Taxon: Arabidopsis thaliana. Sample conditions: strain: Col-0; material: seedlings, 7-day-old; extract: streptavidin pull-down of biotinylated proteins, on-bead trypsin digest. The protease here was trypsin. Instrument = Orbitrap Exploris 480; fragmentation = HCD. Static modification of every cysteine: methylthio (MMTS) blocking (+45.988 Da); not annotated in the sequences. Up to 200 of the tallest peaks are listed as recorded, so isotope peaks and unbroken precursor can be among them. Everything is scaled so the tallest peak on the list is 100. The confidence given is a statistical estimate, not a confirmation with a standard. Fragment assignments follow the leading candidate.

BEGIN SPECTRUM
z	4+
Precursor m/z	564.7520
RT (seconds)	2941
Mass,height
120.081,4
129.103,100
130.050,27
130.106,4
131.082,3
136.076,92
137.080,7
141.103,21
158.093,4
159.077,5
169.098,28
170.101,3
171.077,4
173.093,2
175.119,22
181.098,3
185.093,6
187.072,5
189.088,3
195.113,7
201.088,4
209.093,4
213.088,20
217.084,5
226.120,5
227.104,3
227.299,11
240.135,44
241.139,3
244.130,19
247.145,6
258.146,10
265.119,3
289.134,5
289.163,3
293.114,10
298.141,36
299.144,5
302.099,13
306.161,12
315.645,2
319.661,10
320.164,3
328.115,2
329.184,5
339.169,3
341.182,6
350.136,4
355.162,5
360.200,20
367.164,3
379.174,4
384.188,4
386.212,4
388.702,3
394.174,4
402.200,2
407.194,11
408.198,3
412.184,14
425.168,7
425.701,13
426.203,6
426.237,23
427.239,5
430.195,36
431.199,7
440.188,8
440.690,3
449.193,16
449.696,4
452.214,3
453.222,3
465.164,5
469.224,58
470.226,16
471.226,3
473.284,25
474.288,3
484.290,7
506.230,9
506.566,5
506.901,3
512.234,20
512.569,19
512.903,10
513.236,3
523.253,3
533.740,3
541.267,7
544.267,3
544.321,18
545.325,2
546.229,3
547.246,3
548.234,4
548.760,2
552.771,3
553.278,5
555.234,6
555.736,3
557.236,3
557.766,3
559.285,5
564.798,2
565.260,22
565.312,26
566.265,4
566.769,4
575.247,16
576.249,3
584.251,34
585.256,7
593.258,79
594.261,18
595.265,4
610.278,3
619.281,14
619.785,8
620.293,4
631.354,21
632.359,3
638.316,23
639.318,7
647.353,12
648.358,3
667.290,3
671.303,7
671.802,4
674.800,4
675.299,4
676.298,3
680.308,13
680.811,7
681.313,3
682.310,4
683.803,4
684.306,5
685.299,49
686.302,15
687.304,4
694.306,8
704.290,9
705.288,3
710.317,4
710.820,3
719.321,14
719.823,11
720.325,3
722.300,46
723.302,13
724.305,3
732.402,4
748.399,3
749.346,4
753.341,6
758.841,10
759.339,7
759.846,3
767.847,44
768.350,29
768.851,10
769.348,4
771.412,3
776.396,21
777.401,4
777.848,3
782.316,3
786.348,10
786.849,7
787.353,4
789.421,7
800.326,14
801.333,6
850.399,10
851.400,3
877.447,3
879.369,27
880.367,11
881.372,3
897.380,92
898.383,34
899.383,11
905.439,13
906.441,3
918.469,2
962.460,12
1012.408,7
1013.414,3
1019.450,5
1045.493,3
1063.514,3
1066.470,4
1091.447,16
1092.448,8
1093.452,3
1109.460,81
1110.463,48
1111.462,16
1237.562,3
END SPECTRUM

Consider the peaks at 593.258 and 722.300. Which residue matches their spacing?
The observed gap, 129.042, agrees with the residue mass of glutamate (E), 129.043.

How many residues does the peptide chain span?
19 residues.

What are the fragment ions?
175.119 is y1 +R, 306.161 is y2 +M, 469.224 is y3 +Y, 584.251 is y4 +D, 685.299 is y5 +T, 800.326 is y6 +D, 897.380 is y7 +P, 449.193 is y7++, 1012.408 is y8 +D, 1109.460 is y9 +P, 555.234 is y9++, 1237.562 is y10 +K, 619.281 is y10++, 683.803 is y11++ +E, 719.321 is y12++ +A, 767.847 is y13++ +P, 512.234 is y13+++, 244.130 is b2 +KD, 430.195 is b4 +GE, 593.258 is b5 +Y, 722.300 is b6 +E, 680.308 is b12++, 786.348 is b14++ +PD, 158.093 is y1-NH3, 289.134 is y2-NH3, 667.290 is y5-H2O, 782.316 is y6-H2O, 879.369 is y7-H2O, 440.188 is y7-H2O++, 1091.447 is y9-H2O, 546.229 is y9-H2O++, 610.278 is y10-H2O++, 674.800 is y11-H2O++, 710.317 is y12-H2O++, 758.841 is y13-H2O++, 226.120 is b2-H2O, 227.104 is b2-NH3, 412.184 is b4-H2O, 575.247 is b5-H2O, 704.290 is b6-H2O, 671.303 is b12-H2O++, 402.200 is a4, 565.260 is a5, 694.306 is a6, 141.103 is internal PA-CO, 159.077 is internal GE-CO, 169.098 is internal PA, 173.093 is internal AE-CO, 185.093 is internal PD-CO, 187.072 is internal GE, 189.088 is internal DT-CO, 201.088 is internal AE, 213.088 is internal PD, 217.084 is internal DT, 240.135 is internal EK-H2O, 258.146 is internal EK, 265.119 is internal EY-CO, 293.114 is internal EY, 298.141 is internal EPA, 302.099 is internal DGE, 328.115 is internal DPD, 329.184 is internal AEK, 341.182 is internal KPD, 350.136 is internal GEY, 425.168 is internal PDPD, 426.237 is internal PAEK, 465.164 is internal DGEY, 470.226 is internal EKPD, 638.316 is internal PAEKPD, 136.076 is imm Y, 137.080 is imm Y isotope, 170.101 is internal PA isotope, 241.139 is internal EK-H2O isotope, 299.144 is internal EPA isotope, 427.239 is internal PAEK isotope, 431.199 is b4 isotope, 440.690 is y7-H2O++ isotope, 449.696 is y7++ isotope, 471.226 is internal EKPD isotope, 512.569 is y13+++ isotope, 512.903 is y13+++ 2nd isotope, 513.236 is y13+++ 3rd isotope, 555.736 is y9++ isotope, 566.265 is a5 isotope, 576.249 is b5-H2O isotope, 585.256 is y4 isotope, 594.261 is b5 isotope, 595.265 is b5 2nd isotope, 619.785 is y10++ isotope, 639.318 is internal PAEKPD isotope, 671.802 is b12-H2O++ isotope, 675.299 is y11-H2O++ isotope, 680.811 is b12++ isotope, 681.313 is b12++ 2nd isotope, 684.306 is y11++ isotope, 686.302 is y5 isotope, 687.304 is y5 2nd isotope, 705.288 is b6-H2O isotope, 710.820 is y12-H2O++ isotope, 719.823 is y12++ isotope, 720.325 is y12++ 2nd isotope, 723.302 is b6 isotope, 724.305 is b6 2nd isotope, 759.339 is y13-H2O++ isotope, 759.846 is y13-H2O++ 2nd isotope, 768.350 is y13++ isotope, 768.851 is y13++ 2nd isotope, 769.348 is y13++ 3rd isotope, 786.849 is b14++ isotope, 787.353 is b14++ 2nd isotope, 801.333 is y6 isotope, 880.367 is y7-H2O isotope, 881.372 is y7-H2O 2nd isotope, 898.383 is y7 isotope, 899.383 is y7 2nd isotope, 1013.414 is y8 isotope, 1092.448 is y9-H2O isotope, 1093.452 is y9-H2O 2nd isotope, 1110.463 is y9 isotope, 1111.462 is y9 2nd isotope

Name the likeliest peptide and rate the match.
KDGEYEPAEKPDPDTDYMR, probability 99%

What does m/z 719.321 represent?
You are looking at y12++ at m/z 719.321, which corresponds to the last 12 residues (AEKPDPDTDYMR), charge 2+.

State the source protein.
Phospholipase D alpha 1 (PLDALPHA1, Q38882), residues 631 to 649; it is shared, with other genes numbering 2.

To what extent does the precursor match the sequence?
We calculate m/z 564.7495, so the error is +4.4 ppm.